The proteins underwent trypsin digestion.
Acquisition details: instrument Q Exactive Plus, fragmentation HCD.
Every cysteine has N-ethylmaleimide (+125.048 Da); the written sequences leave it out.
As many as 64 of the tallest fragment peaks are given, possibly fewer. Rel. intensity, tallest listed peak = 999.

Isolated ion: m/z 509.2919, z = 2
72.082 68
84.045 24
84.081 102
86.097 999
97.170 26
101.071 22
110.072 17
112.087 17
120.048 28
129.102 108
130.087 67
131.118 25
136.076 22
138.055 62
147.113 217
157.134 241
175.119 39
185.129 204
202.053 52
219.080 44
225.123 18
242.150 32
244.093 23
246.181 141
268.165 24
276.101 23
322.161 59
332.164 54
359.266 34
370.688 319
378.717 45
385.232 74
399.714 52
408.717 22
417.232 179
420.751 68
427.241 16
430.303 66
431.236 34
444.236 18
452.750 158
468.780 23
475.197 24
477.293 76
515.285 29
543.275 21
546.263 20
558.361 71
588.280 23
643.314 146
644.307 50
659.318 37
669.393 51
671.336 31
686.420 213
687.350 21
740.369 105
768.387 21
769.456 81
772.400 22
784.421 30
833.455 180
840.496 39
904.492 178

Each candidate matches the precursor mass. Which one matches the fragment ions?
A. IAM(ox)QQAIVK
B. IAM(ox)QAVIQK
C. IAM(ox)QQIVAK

The peptide is IAM(ox)QQAIVK (A).

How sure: 0.99
Fragment assignments:
m/z 86.10: imm(L/I)
m/z 157.13: a2+
m/z 147.11: y1+
m/z 686.42: y6+
m/z 185.13: b2+
m/z 833.46: y7+
m/z 417.23: y7++
m/z 904.49: y8+
m/z 452.75: y8++
m/z 246.18: y2+
m/z 129.10: y1-H2O+
m/z 84.08: imm(K-NH3)
m/z 769.46: y7-CH4SO+
m/z 477.29: precursor-CH4SO++
m/z 385.23: y7-CH4SO++
m/z 558.36: y5+
m/z 420.75: y8-CH4SO++
m/z 72.08: imm(V)
m/z 130.09: y1-NH3+
m/z 430.30: y4+
m/z 332.16: b3+
m/z 669.39: y6-NH3+
m/z 219.08: internal AM(ox)
m/z 840.50: y8-CH4SO+
m/z 659.32: b6+
m/z 359.27: y3+
m/z 475.20: internal AM(ox)QQ
m/z 268.17: b3-CH4SO+
m/z 84.05: imm(Q-NH3)
m/z 588.28: b5+
m/z 276.10: internal M(ox)Q
m/z 408.72: y7-NH3++
m/z 101.07: imm(Q)
m/z 772.40: b7+
m/z 444.24: y8-NH3++